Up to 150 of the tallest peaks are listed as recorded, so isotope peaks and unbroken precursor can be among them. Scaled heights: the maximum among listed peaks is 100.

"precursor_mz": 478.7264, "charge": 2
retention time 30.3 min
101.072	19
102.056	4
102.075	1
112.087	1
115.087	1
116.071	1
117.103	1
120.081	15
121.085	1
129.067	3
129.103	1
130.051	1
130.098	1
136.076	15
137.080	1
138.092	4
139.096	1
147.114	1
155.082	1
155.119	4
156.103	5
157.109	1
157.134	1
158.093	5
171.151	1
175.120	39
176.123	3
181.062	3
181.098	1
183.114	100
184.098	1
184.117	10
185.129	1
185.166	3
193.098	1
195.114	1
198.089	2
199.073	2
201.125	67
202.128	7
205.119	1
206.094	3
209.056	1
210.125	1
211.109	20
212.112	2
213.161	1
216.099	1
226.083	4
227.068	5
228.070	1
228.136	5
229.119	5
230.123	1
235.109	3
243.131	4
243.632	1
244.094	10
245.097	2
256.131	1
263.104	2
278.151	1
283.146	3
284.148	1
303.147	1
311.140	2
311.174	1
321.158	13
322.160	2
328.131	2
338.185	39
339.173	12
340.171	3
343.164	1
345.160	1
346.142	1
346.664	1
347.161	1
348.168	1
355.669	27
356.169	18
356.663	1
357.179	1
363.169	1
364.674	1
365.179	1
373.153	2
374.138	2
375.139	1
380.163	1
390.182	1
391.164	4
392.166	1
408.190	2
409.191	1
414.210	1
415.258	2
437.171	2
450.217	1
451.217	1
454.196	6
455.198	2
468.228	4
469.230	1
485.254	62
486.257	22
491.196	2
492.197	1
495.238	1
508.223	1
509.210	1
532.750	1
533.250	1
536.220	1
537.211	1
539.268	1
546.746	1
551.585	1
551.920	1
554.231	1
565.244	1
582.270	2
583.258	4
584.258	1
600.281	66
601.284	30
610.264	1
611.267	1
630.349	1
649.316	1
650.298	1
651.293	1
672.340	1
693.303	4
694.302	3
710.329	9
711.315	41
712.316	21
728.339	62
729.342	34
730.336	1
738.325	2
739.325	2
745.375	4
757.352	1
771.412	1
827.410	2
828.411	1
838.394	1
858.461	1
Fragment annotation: y1+ at 175.120, y2+ at 338.185, y3+ at 485.254, y4+ at 600.281, y5+ at 728.339, y5++ at 364.674, y6+ at 827.410, y6++ at 414.210, b2+ at 229.119, b3+ at 357.179, y1-H2O+ at 157.109, y1-NH3+ at 158.093, y2-NH3+ at 321.158, y3-NH3+ at 468.228, y4-H2O+ at 582.270, y4-NH3+ at 583.258, y5-H2O+ at 710.329, y5-NH3+ at 711.315, y5-H2O++ at 355.669, b2-H2O+ at 211.109, b4-H2O+ at 454.196, a1+ at 102.056, a2+ at 201.125, int(QD-CO) at 216.099, int(VQ) at 228.136, int(DF-CO) at 235.109, int(QD) at 244.094, int(DF) at 263.104, int(FY-CO) at 283.146, int(FY) at 311.140, int(VQD) at 343.164, int(QDF) at 391.164, int(QDFY) at 554.231, immonium Q at 101.072, immonium R-NH3 at 112.087, immonium F at 120.081, immonium Y at 136.076, immonium Q isotope at 102.075, immonium F isotope at 121.085, immonium Y isotope at 137.080, y1+ isotope at 176.123, a2+ isotope at 202.128, b2-H2O+ isotope at 212.112, b2+ isotope at 230.123, int(QD) isotope at 245.097, int(FY-CO) isotope at 284.148, y2-NH3+ isotope at 322.160, y5-H2O++ isotope at 356.169, y5++ isotope at 365.179, int(QDF) isotope at 392.166, b4-H2O+ isotope at 455.198, y3-NH3+ isotope at 469.230, y3+ isotope at 486.257, y4-NH3+ isotope at 584.258, y4+ isotope at 601.284, y5-NH3+ isotope at 712.316, y5+ isotope at 729.342, y6+ isotope at 828.411
Suggested sequence: EVQDFYR (confidence 99%)
Calculated monoisotopic mass: 955.4399 Da; Precursor error: -1.8 ppm; Order not fixed by the main ion series: none

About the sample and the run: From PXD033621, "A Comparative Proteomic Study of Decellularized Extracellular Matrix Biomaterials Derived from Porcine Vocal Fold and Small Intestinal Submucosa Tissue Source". The sample was taken from Sus scrofa. Experimental condition: material: vocal fold; treatment: decellularized. The sample was digested using trypsin. MS used: Orbitrap Fusion.